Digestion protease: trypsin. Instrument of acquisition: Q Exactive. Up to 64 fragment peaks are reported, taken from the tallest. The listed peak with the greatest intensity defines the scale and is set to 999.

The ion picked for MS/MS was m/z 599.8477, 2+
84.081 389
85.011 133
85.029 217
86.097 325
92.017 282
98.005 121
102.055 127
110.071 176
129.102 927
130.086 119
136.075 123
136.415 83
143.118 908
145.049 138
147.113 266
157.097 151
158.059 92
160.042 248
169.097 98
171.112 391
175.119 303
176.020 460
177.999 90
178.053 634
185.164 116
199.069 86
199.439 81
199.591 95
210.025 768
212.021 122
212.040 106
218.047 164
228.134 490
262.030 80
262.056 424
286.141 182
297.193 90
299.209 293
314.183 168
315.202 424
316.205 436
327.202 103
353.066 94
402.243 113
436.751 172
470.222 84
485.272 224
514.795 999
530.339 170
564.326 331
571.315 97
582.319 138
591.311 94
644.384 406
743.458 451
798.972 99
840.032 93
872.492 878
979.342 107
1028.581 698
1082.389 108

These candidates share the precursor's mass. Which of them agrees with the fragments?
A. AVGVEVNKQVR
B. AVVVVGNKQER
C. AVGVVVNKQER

Choice A, AVGVEVNKQVR.

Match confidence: firm, 99%
Peak annotations: 514.795 is y9++ | 129.102 is VG-CO internal | 143.118 is a2 | 872.492 is y7 | 1028.581 is y9 | 228.134 is b3 | 743.458 is y6 | 644.384 is y5 | 171.112 is b2 | 84.081 is Imm-K-NH3 | 564.326 is y10++ | 175.119 is y1 | 299.209 is a4 | 286.141 is GVE internal | 436.751 is y7++ | 530.339 is y4 | 314.183 is y5-NH3++ | 157.097 is VG internal | 102.055 is Imm-E | 402.243 is y3 | 327.202 is b4